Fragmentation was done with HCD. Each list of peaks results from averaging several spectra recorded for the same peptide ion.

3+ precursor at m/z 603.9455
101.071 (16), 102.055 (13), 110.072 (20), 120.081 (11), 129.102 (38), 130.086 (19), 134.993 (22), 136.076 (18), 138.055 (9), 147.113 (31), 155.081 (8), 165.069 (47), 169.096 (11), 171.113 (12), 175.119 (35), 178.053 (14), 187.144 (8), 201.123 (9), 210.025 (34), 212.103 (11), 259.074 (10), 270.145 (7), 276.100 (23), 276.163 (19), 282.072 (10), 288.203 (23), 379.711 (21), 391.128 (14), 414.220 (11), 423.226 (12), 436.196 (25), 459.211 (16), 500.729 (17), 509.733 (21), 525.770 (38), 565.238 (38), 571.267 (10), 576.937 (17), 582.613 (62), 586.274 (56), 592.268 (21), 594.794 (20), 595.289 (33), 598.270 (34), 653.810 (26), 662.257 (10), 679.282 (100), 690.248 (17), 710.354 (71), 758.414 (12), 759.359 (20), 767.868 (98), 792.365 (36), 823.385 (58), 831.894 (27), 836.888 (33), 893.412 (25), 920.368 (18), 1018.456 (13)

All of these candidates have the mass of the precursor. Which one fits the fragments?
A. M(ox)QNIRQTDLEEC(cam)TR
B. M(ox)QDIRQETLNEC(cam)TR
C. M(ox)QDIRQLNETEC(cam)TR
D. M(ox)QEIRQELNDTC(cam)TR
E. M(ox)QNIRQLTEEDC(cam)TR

Candidate B. Matched b and y ion counts: 7 for A, 16 for B, 10 for C, 6 for D and 6 for E.

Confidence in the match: 99%
Peaks accounted for: 175.12 y1 | 276.16 y2 | 436.20 y3 | 565.24 y4 | 679.28 y5 | 792.37 y6 | 893.41 y7 | 653.81 y10²⁺ | 710.35 y11²⁺ | 767.87 y12²⁺ | 831.89 y13²⁺ | 276.10 b2 | 391.13 b3 | 459.21 b7²⁺ | 1018.46 b8 | 509.73 b8²⁺ | 662.26 y5-NH3 | 759.36 y12-NH3²⁺ | 823.39 y13-NH3²⁺ | 212.10 b2-CH4SO | 259.07 b2-NH3 | 500.73 b8-H2O²⁺ | 582.61 p-CH4SO³⁺ | 598.27 p-NH3³⁺ | 101.07 imm(Q) | 102.06 imm(E)